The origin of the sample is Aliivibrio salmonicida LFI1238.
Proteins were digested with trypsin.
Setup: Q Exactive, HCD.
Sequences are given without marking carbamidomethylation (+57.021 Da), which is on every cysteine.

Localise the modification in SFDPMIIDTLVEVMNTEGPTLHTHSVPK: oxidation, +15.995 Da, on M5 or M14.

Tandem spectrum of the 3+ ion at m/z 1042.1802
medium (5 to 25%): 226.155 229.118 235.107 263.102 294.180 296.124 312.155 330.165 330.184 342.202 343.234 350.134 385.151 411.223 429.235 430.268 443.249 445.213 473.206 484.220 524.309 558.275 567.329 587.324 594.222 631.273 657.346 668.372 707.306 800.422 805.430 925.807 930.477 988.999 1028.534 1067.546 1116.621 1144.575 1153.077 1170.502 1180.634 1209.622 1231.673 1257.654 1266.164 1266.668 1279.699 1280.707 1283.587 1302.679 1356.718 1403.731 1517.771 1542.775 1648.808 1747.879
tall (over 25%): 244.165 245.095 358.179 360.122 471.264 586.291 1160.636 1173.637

Placement on M5 fits y(21)(2+) at 1153.077, y(22)(2+) at 1209.622 and y(15) at 1648.808; placement on M14 does not. The modified residue is M5: SFDPM[Oxidation]IIDTLVEVMNTEGPTLHTHSVPK.

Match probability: 99%
Assignments: y(2) (244.165), y(3) (343.234), y(4) (430.268), y(5) (567.329), y(6) (668.372), y(7) (805.430), y(10) (1116.621), y(11) (1173.637), y(11)(2+) (587.324), y(12) (1302.679), y(13) (1403.731), y(14) (1517.771), y(15) (1648.808), y(16) (1747.879), y(21)(2+) (1153.077), y(22)(2+) (1209.622), y(23)(2+) (1266.164), y(25)(3+) (925.807), b(2) (235.107), b(3) (350.134), b(5) (594.222), b(6) (707.306), y(2)-18 (226.155), y(21)-17(2+) (1144.575), y(23)-17(2+) (1257.654), internal IDT-18 (312.155), internal IDT (330.165), internal IID (342.202), internal PM[Oxidation]I (358.179), internal DPM[Oxidation] (360.122), internal DTLV (429.235), internal IIDT (443.249), internal PM[Oxidation]II (471.264), internal DPM[Oxidation]I (473.206), internal PM[Oxidation]IID (586.291), y(23)(2+) isotope (1266.668)